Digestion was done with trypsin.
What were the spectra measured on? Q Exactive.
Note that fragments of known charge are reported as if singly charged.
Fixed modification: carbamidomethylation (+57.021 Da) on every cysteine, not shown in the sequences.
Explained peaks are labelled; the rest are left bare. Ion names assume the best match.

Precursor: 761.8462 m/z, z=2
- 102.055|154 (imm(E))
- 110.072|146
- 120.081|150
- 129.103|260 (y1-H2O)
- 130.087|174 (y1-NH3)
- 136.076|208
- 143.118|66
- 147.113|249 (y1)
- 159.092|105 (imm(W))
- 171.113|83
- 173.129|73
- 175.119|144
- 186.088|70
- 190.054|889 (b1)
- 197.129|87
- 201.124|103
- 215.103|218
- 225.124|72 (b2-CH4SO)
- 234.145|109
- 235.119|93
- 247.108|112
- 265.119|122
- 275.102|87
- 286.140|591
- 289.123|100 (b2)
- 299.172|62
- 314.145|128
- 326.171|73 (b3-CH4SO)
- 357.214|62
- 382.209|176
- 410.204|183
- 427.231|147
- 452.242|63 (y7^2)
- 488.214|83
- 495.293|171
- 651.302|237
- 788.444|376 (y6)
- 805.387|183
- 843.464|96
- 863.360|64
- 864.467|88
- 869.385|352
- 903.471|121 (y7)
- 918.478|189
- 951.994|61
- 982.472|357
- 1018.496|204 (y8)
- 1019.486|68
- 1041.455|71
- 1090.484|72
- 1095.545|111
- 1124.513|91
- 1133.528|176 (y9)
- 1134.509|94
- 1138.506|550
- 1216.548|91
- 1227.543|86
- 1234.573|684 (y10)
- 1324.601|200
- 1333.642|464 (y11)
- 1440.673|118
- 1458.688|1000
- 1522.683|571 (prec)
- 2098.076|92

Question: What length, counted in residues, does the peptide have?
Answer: 12 amino acid residues.

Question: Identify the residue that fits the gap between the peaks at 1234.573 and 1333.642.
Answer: The residue matching the gap of 99.069 is valine (V), residue mass 99.068.

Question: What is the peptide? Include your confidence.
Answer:
  [Acetyl]-M[Oxidation]VTDDDWREGLK (very strong, 99%)

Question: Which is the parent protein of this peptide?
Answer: Probable eukaryotic initiation factor 4A (Tb10.70.3290, Q38BK1), residues 1 to 12.

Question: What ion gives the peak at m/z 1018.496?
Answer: Peak m/z 1018.496 -> y8: the last 8 residues (DDWREGLK), charge 1+.

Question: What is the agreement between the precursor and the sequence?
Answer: Since the calculated m/z is 761.8458, the error works out to +0.6 ppm.